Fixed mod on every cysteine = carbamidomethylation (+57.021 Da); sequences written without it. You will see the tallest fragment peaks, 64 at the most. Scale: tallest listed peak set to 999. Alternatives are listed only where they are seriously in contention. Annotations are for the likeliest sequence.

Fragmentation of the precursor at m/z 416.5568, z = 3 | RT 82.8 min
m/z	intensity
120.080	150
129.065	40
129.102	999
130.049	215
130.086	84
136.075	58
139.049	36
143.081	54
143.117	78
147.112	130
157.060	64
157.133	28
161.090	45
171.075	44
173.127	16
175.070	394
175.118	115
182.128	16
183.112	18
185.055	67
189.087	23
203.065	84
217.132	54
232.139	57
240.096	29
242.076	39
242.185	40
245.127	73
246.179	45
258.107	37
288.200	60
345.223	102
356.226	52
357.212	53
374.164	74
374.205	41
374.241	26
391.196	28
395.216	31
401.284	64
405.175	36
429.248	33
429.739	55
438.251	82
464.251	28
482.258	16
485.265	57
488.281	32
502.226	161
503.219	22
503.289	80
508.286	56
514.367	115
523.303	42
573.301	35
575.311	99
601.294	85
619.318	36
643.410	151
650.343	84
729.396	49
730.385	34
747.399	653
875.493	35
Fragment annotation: imm. F at 120.080, y(1)-H2O at 129.102, y(1)-NH3 at 130.086, y(1) at 147.112, a(2) at 175.070, b(2)-H2O at 185.055, b(2) at 203.065, PF-CO internal at 217.132, EQ-H2O internal at 240.096, b(3)-H2O at 242.076, LK internal at 242.185, PF internal at 245.127, y(2) at 246.179, EQ internal at 258.107, y(3)-H2O at 356.226, y(3)-NH3 at 357.212, y(6)^2 at 374.205, y(3) at 374.241, FEQ internal at 405.175, y(7)-H2O^2 at 429.248, y(7)-NH3^2 at 429.739, y(7)^2 at 438.251, y(4)-H2O at 485.265, PFEQ internal at 502.226, y(9)^2 at 523.303, PFEQV internal at 601.294, y(5) at 650.343, y(6)-H2O at 729.396, y(6) at 747.399, y(7) at 875.493
Candidate peptides:
  DSGLKPFEQVK 99%
PTMs: none; Molecular formula: C56H90N14O18; Monoisotopic mass: 1246.6558 Da; Error: -5.7 ppm; Intensity explained: 66%; Backbone bonds with an ion: 7 of 10; Protein match: Long-chain-fatty-acid--CoA ligase 1 (ACSL1, P33121); Position in protein: 644-654; Observed mass: 1246.649 Da; Order not fixed by the main ion series: D1-S2, G3-L4, F7-E8

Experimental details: Species listed for the study: Homo sapiens and Mus musculus. Proteins were subjected to digestion with trypsin. These spectra were measured on Q Exactive.